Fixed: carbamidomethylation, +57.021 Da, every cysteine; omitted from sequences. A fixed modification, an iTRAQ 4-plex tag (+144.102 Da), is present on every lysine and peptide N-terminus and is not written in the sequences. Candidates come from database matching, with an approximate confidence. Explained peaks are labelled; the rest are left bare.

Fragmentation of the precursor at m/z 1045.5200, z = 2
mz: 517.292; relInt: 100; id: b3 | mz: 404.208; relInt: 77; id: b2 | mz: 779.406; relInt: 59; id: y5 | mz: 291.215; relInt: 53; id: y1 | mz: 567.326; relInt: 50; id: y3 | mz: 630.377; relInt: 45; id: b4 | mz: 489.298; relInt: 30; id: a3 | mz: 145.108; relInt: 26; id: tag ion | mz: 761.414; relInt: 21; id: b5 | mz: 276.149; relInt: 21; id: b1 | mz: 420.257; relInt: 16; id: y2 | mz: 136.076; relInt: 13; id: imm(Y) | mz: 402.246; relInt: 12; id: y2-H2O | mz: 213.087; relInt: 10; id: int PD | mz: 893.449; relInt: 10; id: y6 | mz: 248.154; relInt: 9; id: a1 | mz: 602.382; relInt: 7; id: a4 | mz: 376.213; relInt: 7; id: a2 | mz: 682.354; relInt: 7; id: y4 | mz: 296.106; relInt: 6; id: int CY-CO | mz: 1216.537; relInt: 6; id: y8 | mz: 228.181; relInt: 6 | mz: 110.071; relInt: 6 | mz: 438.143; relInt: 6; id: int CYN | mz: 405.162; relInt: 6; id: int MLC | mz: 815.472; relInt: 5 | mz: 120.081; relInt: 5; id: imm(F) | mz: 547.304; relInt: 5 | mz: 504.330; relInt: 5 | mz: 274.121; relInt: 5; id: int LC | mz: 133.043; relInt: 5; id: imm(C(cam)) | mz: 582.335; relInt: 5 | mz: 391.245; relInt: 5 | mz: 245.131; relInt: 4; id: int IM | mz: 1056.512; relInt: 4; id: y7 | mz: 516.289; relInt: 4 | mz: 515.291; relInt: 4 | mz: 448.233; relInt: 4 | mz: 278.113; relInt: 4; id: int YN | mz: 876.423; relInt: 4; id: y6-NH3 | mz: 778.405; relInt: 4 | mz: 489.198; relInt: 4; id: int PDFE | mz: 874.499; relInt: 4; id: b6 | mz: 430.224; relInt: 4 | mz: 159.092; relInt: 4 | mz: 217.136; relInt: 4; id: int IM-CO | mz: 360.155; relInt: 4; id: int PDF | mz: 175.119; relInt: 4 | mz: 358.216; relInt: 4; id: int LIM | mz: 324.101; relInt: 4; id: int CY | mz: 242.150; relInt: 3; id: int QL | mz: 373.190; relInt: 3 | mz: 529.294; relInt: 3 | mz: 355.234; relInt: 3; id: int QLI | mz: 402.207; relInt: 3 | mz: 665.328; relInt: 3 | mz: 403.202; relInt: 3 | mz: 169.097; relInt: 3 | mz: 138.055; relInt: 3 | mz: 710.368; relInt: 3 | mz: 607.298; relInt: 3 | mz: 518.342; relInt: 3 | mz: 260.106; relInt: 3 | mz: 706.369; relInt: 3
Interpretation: MQLIMLCYNPDFEK (firm)
PTMs: only the fixed ones | Molecular formula: C88[13C]6H148N20[15N]2O25S3 | Theoretical neutral mass: 2089.0290 Da | Precursor mass error: -1.7 ppm | Explained intensity: 87% | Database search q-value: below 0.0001 | Protein's organism: Mus musculus

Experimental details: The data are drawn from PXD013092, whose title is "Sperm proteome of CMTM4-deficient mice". The origin of the sample is Mus musculus. The enzyme used for digestion was trypsin. MS instrument: Q Exactive.